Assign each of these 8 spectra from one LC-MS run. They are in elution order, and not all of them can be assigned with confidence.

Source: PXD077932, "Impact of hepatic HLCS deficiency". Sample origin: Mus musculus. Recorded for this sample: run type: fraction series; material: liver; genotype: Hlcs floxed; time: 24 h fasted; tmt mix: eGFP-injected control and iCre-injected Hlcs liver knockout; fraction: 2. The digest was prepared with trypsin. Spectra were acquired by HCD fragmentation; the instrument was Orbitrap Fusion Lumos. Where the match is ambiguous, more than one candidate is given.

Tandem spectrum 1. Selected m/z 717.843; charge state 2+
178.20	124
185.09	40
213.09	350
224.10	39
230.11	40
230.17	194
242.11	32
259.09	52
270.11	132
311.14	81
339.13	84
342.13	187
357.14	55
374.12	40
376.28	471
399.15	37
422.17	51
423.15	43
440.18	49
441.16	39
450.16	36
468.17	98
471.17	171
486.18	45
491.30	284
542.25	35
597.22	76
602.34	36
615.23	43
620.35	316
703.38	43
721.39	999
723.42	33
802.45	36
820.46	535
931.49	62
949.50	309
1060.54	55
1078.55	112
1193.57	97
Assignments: 376.28 -> y1, 491.30 -> y2, 620.35 -> y3, 721.39 -> y4, 820.46 -> y5, 949.50 -> y6, 1078.55 -> y7, 1193.57 -> y8, 242.11 -> b3, 357.14 -> b4, 486.18 -> b5, 615.23 -> b6, 602.34 -> y3-H2O, 703.38 -> y4-H2O, 802.45 -> y5-H2O, 931.49 -> y6-H2O, 1060.54 -> y7-H2O, 224.10 -> b3-H2O, 339.13 -> b4-H2O, 468.17 -> b5-H2O, 597.22 -> b6-H2O, 185.09 -> int PD-CO, 213.09 -> int PD, 259.09 -> int EE, 270.11 -> int GPD, 342.13 -> int PDE, 374.12 -> int DEE, 399.15 -> int GPDE, 471.17 -> int PDEE, 230.17 -> intact tag
Peptide candidates:
* SGPDEEVTEDK[TMT6plex] (prob. 99%)

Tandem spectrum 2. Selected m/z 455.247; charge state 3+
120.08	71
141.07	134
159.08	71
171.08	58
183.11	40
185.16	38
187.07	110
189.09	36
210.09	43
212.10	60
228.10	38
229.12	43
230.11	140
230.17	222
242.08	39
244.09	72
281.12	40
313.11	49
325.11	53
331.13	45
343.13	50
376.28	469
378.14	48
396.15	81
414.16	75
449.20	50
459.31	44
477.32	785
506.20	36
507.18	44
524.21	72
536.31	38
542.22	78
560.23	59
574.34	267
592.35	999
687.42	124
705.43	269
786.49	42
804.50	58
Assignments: 376.28 -> y1, 477.32 -> y2, 592.35 -> y3, 705.43 -> y4, 804.50 -> y5, 187.07 -> b2, 244.09 -> b3, 331.13 -> b4, 560.23 -> b6, 459.31 -> y2-H2O, 574.34 -> y3-H2O, 687.42 -> y4-H2O, 786.49 -> y5-H2O, 313.11 -> b4-H2O, 414.16 -> b5-H2O, 542.22 -> b6-H2O, 159.08 -> a2, 171.08 -> int ST-H2O, 189.09 -> int ST, 212.10 -> int TQ-H2O, 229.12 -> int ID, 230.11 -> int TQ, 230.17 -> intact tag
Peptide candidates:
* ADGSTQVIDTK[TMT6plex] (prob. 99%)

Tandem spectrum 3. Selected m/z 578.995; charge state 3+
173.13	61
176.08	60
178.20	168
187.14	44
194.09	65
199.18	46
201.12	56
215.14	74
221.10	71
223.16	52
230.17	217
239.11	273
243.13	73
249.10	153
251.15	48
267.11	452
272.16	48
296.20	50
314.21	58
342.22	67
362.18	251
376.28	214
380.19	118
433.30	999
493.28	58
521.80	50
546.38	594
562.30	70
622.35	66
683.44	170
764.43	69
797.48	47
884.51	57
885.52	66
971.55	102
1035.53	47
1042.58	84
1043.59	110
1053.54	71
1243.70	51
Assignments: 376.28 -> y1, 433.30 -> y2, 546.38 -> y3, 683.44 -> y4, 342.22 -> y4^2+, 797.48 -> y5, 884.51 -> y6, 971.55 -> y7, 1042.58 -> y8, 521.80 -> y8^2+, 267.11 -> b2, 380.19 -> b3, 493.28 -> b4, 764.43 -> b7, 249.10 -> b2-H2O, 362.18 -> b3-H2O, 562.30 -> b5-H2O, 239.11 -> a2, 173.13 -> int LS-CO, 201.12 -> int LS, 215.14 -> int EL-CO, 223.16 -> int HL-CO, 243.13 -> int EL, 251.15 -> int HL, 272.16 -> int SLA, 296.20 -> int LLS-H2O, 314.21 -> int LLS, 230.17 -> intact tag
Peptide candidates:
* HELLSLASSNHLGK[TMT6plex] (prob. 99%)

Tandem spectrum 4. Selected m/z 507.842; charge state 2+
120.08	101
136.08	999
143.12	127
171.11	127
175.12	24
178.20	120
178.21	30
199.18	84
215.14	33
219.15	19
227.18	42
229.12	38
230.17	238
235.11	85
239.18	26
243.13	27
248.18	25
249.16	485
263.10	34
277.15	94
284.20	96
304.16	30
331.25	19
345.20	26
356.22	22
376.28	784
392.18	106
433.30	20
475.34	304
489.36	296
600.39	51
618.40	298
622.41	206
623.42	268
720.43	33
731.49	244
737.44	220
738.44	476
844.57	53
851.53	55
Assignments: 376.28 -> y1, 489.36 -> y2, 618.40 -> y3, 731.49 -> y4, 844.57 -> y5, 171.11 -> b2, 284.20 -> b3, 600.39 -> y3-H2O, 143.12 -> a2, 356.22 -> int ILE, 230.17 -> intact tag
Peptide candidates:
* AVILELK[TMT6plex] (prob. 99%)

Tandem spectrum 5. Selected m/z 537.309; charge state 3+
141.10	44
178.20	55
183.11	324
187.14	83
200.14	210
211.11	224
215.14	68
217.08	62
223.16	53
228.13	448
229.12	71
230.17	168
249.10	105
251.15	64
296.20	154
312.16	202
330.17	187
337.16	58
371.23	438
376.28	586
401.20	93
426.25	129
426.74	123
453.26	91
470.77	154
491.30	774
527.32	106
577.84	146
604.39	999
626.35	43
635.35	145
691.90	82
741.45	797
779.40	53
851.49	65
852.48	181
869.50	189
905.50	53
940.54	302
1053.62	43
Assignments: 376.28 -> y1, 491.30 -> y2, 604.39 -> y3, 741.45 -> y4, 371.23 -> y4^2+, 869.50 -> y5, 940.54 -> y6, 470.77 -> y6^2+, 1053.62 -> y7, 527.32 -> y7^2+, 577.84 -> y8^2+, 635.35 -> y9^2+, 691.90 -> y10^2+, 228.13 -> b2, 851.49 -> y5-H2O, 852.48 -> y5-NH3, 426.25 -> y5-H2O^2+, 426.74 -> y5-NH3^2+, 626.35 -> y9-H2O^2+, 211.11 -> b2-NH3, 200.14 -> a2, 187.14 -> int TL-CO, 215.14 -> int TL, 217.08 -> int DT, 223.16 -> int HL-CO, 229.12 -> int LD, 251.15 -> int HL, 312.16 -> int LDT-H2O, 330.17 -> int LDT, 337.16 -> int AQH, 401.20 -> int DTLA, 230.17 -> intact tag
Peptide candidates:
* LNLDTLAQHLDK[TMT6plex] (prob. 99%)

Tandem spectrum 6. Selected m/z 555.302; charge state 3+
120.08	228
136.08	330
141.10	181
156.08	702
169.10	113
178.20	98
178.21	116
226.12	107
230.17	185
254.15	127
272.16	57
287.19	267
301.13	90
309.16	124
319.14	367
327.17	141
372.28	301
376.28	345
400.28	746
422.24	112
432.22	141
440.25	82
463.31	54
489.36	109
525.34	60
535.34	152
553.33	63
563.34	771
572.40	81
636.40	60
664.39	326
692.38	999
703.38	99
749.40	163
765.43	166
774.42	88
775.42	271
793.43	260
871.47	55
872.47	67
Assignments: 156.08 -> y1, 319.14 -> y2, 432.22 -> y3, 703.38 -> y6, 774.42 -> y7, 871.47 -> y8, 287.19 -> b1, 400.28 -> b2, 563.34 -> b3, 692.38 -> b4, 793.43 -> b5, 301.13 -> y2-H2O, 775.42 -> b5-H2O, 872.47 -> b6-H2O, 372.28 -> a2, 535.34 -> a3, 664.39 -> a4, 765.43 -> a5, 141.10 -> int PA-CO, 169.10 -> int PA, 226.12 -> int PAG, 254.15 -> int GTI-H2O, 272.16 -> int GTI, 327.17 -> int TPAG, 440.25 -> int PAGTI, 553.33 -> int PAGTIL, 136.08 -> Imm-Y, 230.17 -> intact tag
Peptide candidates:
* [TMT6plex]-GIYETPAGTILYH (prob. 99%)

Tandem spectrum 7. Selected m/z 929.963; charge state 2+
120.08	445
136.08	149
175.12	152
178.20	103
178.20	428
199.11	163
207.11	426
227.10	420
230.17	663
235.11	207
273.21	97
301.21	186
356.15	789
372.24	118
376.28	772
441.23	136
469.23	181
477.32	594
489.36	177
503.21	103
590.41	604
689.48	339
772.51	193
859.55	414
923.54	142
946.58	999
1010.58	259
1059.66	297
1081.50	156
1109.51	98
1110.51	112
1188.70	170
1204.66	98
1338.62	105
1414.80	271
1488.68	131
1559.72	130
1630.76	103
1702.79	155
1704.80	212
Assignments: 175.12 -> y1, 301.21 -> b1, 372.24 -> b2, 1109.51 -> b7, 273.21 -> a1, 120.08 -> Imm-F, 230.17 -> intact tag, 1110.51 -> b7 isotope
Peptide candidates:
* [TMT6plex]-AAFENW[Dioxidation]EVEVTFR (prob. 35%)
* something unlisted (prob. 65%)

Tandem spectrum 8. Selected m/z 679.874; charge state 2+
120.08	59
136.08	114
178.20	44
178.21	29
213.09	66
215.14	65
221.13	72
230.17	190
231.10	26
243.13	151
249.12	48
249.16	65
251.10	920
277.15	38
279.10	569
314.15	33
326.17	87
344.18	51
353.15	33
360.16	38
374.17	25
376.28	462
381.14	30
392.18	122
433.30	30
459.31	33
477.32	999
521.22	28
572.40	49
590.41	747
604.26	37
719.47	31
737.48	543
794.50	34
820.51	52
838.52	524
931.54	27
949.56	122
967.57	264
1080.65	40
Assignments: 376.28 -> y1, 477.32 -> y2, 590.41 -> y3, 737.48 -> y4, 838.52 -> y5, 967.57 -> y6, 1080.65 -> y7, 279.10 -> b2, 392.18 -> b3, 521.22 -> b4, 459.31 -> y2-H2O, 572.40 -> y3-H2O, 719.47 -> y4-H2O, 820.51 -> y5-H2O, 949.56 -> y6-H2O, 374.17 -> b3-H2O, 604.26 -> b5-H2O, 251.10 -> a2, 213.09 -> int ET-H2O, 215.14 -> int LT, 221.13 -> int TF-CO, 231.10 -> int ET, 243.13 -> int LE, 249.12 -> int TF, 249.16 -> int YL-CO, 277.15 -> int YL, 326.17 -> int LET-H2O, 344.18 -> int LET, 120.08 -> Imm-F, 136.08 -> Imm-Y, 230.17 -> intact tag
Peptide candidates:
* DYLETFLTK[TMT6plex] (prob. 99%)